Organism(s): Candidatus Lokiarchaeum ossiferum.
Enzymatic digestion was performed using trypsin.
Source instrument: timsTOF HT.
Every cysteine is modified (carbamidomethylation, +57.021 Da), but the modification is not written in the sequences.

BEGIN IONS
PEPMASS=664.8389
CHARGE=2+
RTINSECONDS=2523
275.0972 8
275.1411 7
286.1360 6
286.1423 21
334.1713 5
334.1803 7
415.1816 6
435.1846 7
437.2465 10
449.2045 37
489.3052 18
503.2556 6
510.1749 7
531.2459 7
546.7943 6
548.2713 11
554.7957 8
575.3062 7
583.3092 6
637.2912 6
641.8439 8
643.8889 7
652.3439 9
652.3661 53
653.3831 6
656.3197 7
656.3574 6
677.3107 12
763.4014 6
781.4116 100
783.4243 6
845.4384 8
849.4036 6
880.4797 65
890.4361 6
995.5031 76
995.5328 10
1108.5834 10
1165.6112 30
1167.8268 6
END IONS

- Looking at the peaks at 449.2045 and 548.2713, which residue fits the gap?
  Peak-to-peak difference 99.0668; matches valine (V), residue mass 99.0684.

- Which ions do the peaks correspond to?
  int GLD 286.1423, b3 334.1803, b4 449.2045, y4 489.3052, b5 548.2713, y9(2+) 554.7957, y10(2+) 583.3092, y5 652.3661, precursor-17(2+) 656.3197, b6 677.3107, y6-18 763.4014, y6 781.4116, y7 880.4797, y8 995.5031, y9 1108.5834, y10 1165.6112

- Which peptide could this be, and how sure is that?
  YGLDVEYTQIK
Conf.: 99%

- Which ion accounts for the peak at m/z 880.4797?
  That's y7 at m/z 880.4797, in other words the last 7 residues (VEYTQIK), charge 1+.

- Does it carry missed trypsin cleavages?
  None present.